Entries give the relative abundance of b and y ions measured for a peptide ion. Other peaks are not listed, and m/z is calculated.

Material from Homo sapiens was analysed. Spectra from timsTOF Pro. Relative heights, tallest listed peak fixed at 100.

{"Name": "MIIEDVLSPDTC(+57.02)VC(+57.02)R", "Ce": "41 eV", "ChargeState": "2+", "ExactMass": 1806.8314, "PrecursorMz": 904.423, "peakList": [[358.22,74,"b_3"],[602.29,31,"b_5"],[695.30,59,"y_5"],[701.35,49,"b_6"],[814.44,34,"b_7"],[901.47,32,"b_8"],[907.38,47,"y_7"],[994.41,39,"y_8"],[998.52,58,"b_9"],[1107.49,100,"y_9"],[1113.55,73,"b_10"],[1206.56,65,"y_10"],[1214.60,49,"b_11"],[1321.59,34,"y_11"],[1450.63,20,"y_12"],[1563.71,27,"y_13"]]}

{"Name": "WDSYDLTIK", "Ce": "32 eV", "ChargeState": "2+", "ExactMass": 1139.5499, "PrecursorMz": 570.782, "peakList": [[474.33,64,"y_4"],[589.36,64,"y_5"],[752.42,29,"y_6"],[839.45,100,"y_7"],[954.48,62,"y_8"]]}

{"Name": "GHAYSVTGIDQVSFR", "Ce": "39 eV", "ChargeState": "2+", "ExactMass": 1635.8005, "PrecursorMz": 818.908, "peakList": [[266.12,83,"b_3"],[409.22,31,"y_3"],[508.29,53,"y_4"],[516.22,75,"b_5"],[615.29,50,"b_6"],[636.35,70,"y_5"],[751.37,70,"y_6"],[773.36,73,"b_8"],[886.44,100,"b_9"],[921.48,44,"y_8"],[1022.53,81,"y_9"],[1121.59,32,"y_10"],[1129.53,58,"b_11"],[1371.69,62,"y_12"]]}

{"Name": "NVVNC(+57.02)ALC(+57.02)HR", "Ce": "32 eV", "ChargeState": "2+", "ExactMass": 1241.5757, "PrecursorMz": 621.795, "peakList": [[214.12,79,"b_2"],[585.29,90,"y_4"],[816.36,63,"y_6"],[930.40,59,"y_7"],[1029.47,100,"y_8"]]}

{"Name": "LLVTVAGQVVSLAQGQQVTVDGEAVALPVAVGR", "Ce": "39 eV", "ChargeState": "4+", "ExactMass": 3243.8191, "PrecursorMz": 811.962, "peakList": [[227.18,100,"b_2"],[299.69,42,"y_6^2"],[402.25,37,"y_4"],[427.29,46,"b_4"],[501.31,21,"y_5"],[597.40,20,"b_6"],[598.37,62,"y_6"],[654.42,29,"b_7"],[711.45,32,"y_7"],[782.48,79,"b_8"],[782.49,75,"y_8"],[881.55,29,"b_9"],[881.56,28,"y_9"],[933.51,6,"y_19^2"],[952.59,26,"y_10"],[980.61,24,"b_10"],[1067.65,21,"b_11"],[1138.66,7,"y_12"],[1180.73,19,"b_12"],[1251.77,20,"b_13"],[1253.68,18,"y_13"]]}

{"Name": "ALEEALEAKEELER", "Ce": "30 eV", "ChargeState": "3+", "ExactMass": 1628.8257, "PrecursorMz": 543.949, "peakList": [[304.16,49,"y_2"],[314.17,52,"b_3"],[402.22,53,"y_6^2"],[417.25,32,"y_3"],[437.74,69,"y_7^2"],[443.21,55,"b_4"],[546.29,45,"y_4"],[594.32,79,"y_10^2"],[658.84,100,"y_11^2"],[675.33,80,"y_5"],[723.36,97,"y_12^2"],[779.90,65,"y_13^2"],[803.43,32,"y_6"],[874.46,42,"y_7"],[1003.51,52,"y_8"],[1116.59,28,"y_9"],[1187.63,53,"y_10"]]}

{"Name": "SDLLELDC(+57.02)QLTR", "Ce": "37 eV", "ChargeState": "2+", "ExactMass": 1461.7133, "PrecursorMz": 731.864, "peakList": [[276.17,28,"y_2"],[316.15,100,"b_3"],[389.25,26,"y_3"],[429.23,28,"b_4"],[517.31,9,"y_4"],[558.28,38,"b_5"],[671.36,26,"b_6"],[677.34,41,"y_5"],[792.37,95,"y_6"],[905.45,24,"y_7"],[1034.49,50,"y_8"],[1074.48,13,"b_9"],[1147.58,47,"y_9"]]}

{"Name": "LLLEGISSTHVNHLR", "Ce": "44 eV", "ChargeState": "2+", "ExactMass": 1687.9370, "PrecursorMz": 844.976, "peakList": [[227.18,71,"b_2"],[340.26,63,"b_3"],[425.26,61,"y_3"],[526.32,28,"b_5"],[539.30,73,"y_4"],[638.37,43,"y_5"],[639.41,25,"b_6"],[726.44,16,"b_7"],[775.43,33,"y_6"],[876.48,60,"y_7"],[963.51,58,"y_8"],[1050.54,56,"y_9"],[1051.58,43,"b_10"],[1163.63,56,"y_10"],[1220.65,40,"y_11"],[1349.69,100,"y_12"]]}

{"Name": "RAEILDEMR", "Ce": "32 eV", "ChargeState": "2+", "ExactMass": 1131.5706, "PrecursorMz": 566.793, "peakList": [[306.16,100,"y_2"],[357.19,34,"b_3"],[435.20,66,"y_3"],[470.27,37,"b_4"],[550.23,59,"y_4"],[583.36,55,"b_5"],[663.31,63,"y_5"],[698.38,68,"b_6"],[776.40,43,"y_6"],[827.43,82,"b_7"],[905.44,51,"y_7"],[958.47,13,"b_8"],[976.48,63,"y_8"]]}

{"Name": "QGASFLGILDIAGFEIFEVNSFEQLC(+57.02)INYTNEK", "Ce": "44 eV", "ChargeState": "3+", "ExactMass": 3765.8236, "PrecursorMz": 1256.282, "peakList": [[276.16,100,"y_2"],[768.35,73,"y_6"],[774.41,96,"b_8"],[881.44,54,"y_7"],[887.50,50,"b_9"],[1041.47,41,"y_8"],[1115.61,45,"b_11"]]}

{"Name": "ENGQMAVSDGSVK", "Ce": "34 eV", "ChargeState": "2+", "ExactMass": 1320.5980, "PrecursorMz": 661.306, "peakList": [[390.23,46,"y_4"],[505.26,72,"y_5"],[592.29,33,"y_6"],[691.36,29,"y_7"],[730.32,22,"b_7"],[762.40,100,"y_8"],[893.44,19,"y_9"],[932.38,15,"b_9"]]}

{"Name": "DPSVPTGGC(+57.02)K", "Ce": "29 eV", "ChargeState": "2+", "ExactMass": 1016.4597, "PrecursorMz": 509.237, "peakList": [[300.12,20,"b_3"],[364.16,35,"y_3"],[421.19,34,"y_4"],[522.23,22,"y_5"],[619.29,100,"y_6"],[718.36,27,"y_7"],[805.39,59,"y_8"]]}

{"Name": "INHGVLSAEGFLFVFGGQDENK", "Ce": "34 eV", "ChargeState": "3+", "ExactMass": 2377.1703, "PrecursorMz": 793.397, "peakList": [[261.16,42,"y_2"],[447.70,41,"y_8^2"],[461.24,20,"b_9^2"],[489.75,54,"b_10^2"],[497.24,63,"y_9^2"],[505.23,37,"y_4"],[521.28,34,"b_5"],[563.29,65,"b_11^2"],[619.83,48,"b_12^2"],[633.28,30,"y_5"],[634.37,36,"b_6"],[690.31,48,"y_6"],[693.36,32,"b_13^2"],[700.85,47,"y_12^2"],[721.40,38,"b_7"],[742.90,53,"b_14^2"],[747.33,100,"y_7"],[792.44,36,"b_8"],[816.43,38,"b_15^2"],[873.45,27,"b_17^2"],[894.40,58,"y_8"],[921.48,38,"b_9"],[978.50,32,"b_10"],[993.46,21,"y_9"],[1125.57,34,"b_11"],[1140.53,21,"y_10"],[1238.65,22,"b_12"],[1253.62,26,"y_11"],[1385.72,27,"b_13"]]}